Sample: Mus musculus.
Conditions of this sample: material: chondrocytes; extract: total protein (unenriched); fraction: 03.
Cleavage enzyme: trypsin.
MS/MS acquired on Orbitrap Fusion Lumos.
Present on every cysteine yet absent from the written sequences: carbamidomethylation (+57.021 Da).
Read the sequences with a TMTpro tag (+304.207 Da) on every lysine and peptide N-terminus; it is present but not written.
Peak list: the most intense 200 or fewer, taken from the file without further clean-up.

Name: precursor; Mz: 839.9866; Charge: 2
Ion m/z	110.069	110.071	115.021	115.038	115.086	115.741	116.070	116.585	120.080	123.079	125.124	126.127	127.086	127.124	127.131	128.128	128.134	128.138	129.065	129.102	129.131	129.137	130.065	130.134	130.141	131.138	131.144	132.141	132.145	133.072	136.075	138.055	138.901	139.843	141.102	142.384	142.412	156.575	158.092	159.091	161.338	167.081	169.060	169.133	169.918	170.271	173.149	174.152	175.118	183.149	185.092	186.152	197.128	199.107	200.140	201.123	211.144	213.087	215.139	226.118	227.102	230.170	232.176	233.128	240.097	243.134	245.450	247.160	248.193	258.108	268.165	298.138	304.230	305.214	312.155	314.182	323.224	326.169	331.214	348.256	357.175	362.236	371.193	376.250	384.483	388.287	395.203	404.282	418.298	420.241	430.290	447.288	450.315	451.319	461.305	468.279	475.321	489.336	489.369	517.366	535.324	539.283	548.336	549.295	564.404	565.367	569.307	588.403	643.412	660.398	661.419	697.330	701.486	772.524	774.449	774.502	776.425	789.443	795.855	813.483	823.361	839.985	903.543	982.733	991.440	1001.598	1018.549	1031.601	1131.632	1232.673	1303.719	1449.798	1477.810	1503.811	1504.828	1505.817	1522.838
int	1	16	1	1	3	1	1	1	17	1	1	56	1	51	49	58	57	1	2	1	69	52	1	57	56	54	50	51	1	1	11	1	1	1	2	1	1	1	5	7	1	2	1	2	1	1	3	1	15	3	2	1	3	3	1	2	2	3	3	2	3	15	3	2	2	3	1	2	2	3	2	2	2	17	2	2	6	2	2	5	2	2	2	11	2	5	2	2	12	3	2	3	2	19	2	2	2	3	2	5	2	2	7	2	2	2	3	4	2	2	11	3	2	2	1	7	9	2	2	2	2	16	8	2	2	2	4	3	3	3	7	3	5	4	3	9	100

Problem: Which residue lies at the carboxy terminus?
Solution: Arginine, i.e. R.

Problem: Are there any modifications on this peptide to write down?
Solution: No, none to report.

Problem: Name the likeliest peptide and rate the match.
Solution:
- AATLLEQVTSSVR, secure, 99%

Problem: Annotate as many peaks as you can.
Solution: reporter 129.131, reporter 128.128, reporter 130.134, reporter 128.134, reporter 126.127, reporter 130.141, reporter 131.138, reporter 129.137, reporter 127.124, reporter 132.141, reporter 131.144, reporter 127.131, cleaved tag 305.214, prec^2+ 839.985, y1 175.118, b4 661.419, b1 376.250, y7 776.425, b6 903.543, b3 548.336, b5 774.502, y12 1303.719, a1 348.256, y1-17 158.092, y9 1018.549, b2 447.288, y11 1232.673, b7 1031.601, y10 1131.632, EQV internal 357.175, b4-18 643.412, LEQ internal 371.193, y5 549.295, reporter 132.145, reporter 128.138